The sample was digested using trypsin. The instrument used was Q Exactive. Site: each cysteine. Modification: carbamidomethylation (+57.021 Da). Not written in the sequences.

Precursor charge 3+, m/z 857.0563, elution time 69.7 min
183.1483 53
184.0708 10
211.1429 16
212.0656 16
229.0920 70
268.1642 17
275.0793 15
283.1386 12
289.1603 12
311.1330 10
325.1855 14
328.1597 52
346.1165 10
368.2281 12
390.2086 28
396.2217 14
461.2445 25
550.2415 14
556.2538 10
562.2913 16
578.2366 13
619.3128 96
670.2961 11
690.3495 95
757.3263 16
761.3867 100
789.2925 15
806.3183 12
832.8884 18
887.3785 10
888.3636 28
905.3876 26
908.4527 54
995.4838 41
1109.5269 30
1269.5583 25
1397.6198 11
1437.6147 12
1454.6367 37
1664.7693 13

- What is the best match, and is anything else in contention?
  NNVCFGGGVPIGGACNSFAAGTATNR, confident, 99%

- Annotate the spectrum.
  * 183.1483 = int PI-CO
* 211.1429 = int PI
* 212.0656 = b2-NH3
* 229.0920 = b2
* 268.1642 = int PIG
* 275.0793 = int CN
* 289.1603 = y2
* 311.1330 = b3-NH3
* 325.1855 = int PIGG
* 328.1597 = b3
* 346.1165 = int ACN
* 390.2086 = y3
* 396.2217 = int PIGGA
* 461.2445 = y4
* 556.2538 = int PIGGAC
* 562.2913 = y5
* 619.3128 = y6
* 690.3495 = y7
* 761.3867 = y8
* 789.2925 = b8-NH3
* 806.3183 = b8
* 832.8884 = y17 2+
* 887.3785 = b9-H2O
* 888.3636 = b9-NH3
* 905.3876 = b9
* 908.4527 = y9
* 995.4838 = y10
* 1109.5269 = y11
* 1269.5583 = y12
* 1397.6198 = y14
* 1437.6147 = y15-NH3
* 1454.6367 = y15
* 1664.7693 = y17